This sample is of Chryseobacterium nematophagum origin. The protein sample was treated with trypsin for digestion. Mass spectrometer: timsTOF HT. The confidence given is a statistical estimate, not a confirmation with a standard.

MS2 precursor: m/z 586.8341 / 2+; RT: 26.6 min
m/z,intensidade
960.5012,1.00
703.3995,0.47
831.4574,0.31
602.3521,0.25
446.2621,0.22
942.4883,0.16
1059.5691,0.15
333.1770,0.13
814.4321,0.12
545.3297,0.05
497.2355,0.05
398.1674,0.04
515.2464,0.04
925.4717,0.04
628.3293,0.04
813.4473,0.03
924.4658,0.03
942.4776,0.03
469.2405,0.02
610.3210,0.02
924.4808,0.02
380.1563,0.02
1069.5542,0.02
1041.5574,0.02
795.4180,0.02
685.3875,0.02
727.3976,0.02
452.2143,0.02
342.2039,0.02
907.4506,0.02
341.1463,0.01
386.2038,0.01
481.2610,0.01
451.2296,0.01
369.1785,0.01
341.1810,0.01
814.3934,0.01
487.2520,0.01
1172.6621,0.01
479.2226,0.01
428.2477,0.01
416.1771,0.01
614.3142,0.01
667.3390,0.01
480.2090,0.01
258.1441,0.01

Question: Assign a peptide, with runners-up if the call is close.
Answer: LVEQTGVIGEK - 99%

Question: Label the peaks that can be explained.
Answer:
960.5012  y9
703.3995  y7
831.4574  y8
602.3521  y6
446.2621  y4
942.4883  y9-H2O
1059.5691  y10
333.1770  y3
814.4321  y8-NH3
545.3297  y5
628.3293  b6
813.4473  y8-H2O
610.3210  b6-H2O
1041.5574  y10-H2O
685.3875  y7-H2O
727.3976  b7
342.2039  b3
386.2038  internal-QTGV
428.2477  y4-H2O
416.1771  internal-EQTG
258.1441  y2-H2O

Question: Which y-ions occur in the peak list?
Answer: y3, y4, y5, y6, y7, y8, y9 and y10.

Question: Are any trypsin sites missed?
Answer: Missed sites: 0.

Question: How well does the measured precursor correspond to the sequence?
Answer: Referenced to the computed m/z of 586.8297, the error is +7.5 ppm.

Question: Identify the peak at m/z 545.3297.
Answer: The m/z 545.3297 peak is y5, meaning the last 5 residues (VIGEK), charge 1+.